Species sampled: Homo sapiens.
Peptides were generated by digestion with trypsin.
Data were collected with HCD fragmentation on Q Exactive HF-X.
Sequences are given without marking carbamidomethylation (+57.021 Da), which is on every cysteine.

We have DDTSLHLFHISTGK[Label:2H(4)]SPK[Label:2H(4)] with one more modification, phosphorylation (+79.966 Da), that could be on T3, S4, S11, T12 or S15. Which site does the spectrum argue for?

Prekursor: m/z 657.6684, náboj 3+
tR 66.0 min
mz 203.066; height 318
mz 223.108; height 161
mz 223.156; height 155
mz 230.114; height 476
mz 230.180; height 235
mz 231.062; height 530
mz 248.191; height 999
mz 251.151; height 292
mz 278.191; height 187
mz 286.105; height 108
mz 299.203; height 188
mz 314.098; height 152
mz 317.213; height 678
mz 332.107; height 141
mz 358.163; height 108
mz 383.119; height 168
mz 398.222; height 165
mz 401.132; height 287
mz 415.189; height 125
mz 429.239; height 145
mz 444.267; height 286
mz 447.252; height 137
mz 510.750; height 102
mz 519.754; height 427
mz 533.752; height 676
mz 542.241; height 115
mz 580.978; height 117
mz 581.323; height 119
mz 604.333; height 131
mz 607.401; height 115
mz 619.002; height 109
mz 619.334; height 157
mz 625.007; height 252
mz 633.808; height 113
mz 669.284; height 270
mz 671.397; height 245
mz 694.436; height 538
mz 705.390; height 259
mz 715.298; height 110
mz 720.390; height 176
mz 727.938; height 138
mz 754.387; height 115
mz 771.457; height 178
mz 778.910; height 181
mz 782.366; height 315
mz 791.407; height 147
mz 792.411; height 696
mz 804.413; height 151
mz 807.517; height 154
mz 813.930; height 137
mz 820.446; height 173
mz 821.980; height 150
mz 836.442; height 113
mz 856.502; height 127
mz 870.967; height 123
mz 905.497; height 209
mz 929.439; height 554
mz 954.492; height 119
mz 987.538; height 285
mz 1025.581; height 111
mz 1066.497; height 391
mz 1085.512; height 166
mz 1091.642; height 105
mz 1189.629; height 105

A fit to y3 at 415.189, y5 at 604.333 and b14^2+ at 778.910 is obtained with S15 and not with T12. y3 at 415.189, y5 at 604.333 and b14^2+ at 778.910 will fit S15 but will not fit S11. The observation of b9^2+ at 533.752, y7 at 792.411 and b8 at 929.439 is consistent with S15 and inconsistent with S4. The site is S15: DDTSLHLFHISTGK[Label:2H(4)]S[Phospho]PK[Label:2H(4)].

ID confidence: near certain
Peaks accounted for: 248.191 y2, 415.189 y3, 604.333 y5, 792.411 y7, 905.497 y8, 1189.629 y10, 720.390 y12^2+, 820.446 y14^2+, 870.967 y15^2+, 580.978 y15^3+, 231.062 b2, 332.107 b3, 669.284 b6, 782.366 b7, 929.439 b8, 1066.497 b9, 533.752 b9^2+, 633.808 b11^2+, 778.910 b14^2+, 230.180 y2-18, 317.213 y3-98, 607.401 y6-98, 694.436 y7-98, 807.517 y8-98, 1091.642 y10-98, 671.397 y12-98^2+, 727.938 y13-98^2+, 771.457 y14-98^2+, 821.980 y15-98^2+, 314.098 b3-18, 401.132 b4-18, 203.066 a2, 625.007 p-98^3+, 223.156 int. LH-28, 251.151 int. LH, 398.222 int. HLF